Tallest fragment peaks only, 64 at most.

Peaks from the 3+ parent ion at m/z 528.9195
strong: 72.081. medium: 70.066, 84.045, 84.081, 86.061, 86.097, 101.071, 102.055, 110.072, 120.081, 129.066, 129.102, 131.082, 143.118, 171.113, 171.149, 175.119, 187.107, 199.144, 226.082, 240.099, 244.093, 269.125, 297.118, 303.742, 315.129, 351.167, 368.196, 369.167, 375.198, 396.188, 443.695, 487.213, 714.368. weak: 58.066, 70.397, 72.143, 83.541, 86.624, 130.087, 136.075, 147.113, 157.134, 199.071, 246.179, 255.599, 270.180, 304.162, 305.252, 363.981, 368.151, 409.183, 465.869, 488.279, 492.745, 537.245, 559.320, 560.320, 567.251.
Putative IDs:
#1 ENAVVVSPDHGGM(+15.99)TR	highly likely, 90%
Molecular formula: C64H105N21O24S; Calculated monoisotopic mass: 1583.7362 Da; Precursor mass error: +0.3 ppm; Bond coverage: 6 of 14; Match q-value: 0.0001; Species: Fructobacillus tropaeoli
Explained peaks: immonium P at 70.066, immonium V at 72.081, immonium E-H2O at 84.045, a1 at 102.055, immonium H at 110.072, y1 at 175.119, b2-H2O at 226.082, b2 at 244.093, y5 2+ at 269.125, internal AVV at 270.180, b3-H2O at 297.118, b3 at 315.129, b4-H2O at 396.188, y8 2+ at 443.695, y9 2+ at 487.213, y5 at 537.245

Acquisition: Organism of origin: Fructobacillus tropaeoli. Recorded for this sample: strain: CRL 2034; material: cell-free extract; medium: MRSf; time: 24 h growth; extract: size-exclusion chromatography selenium peak fraction, trypsin digest. The sample was digested using trypsin. Fragmentation by HCD; spectra measured on Q Exactive HF.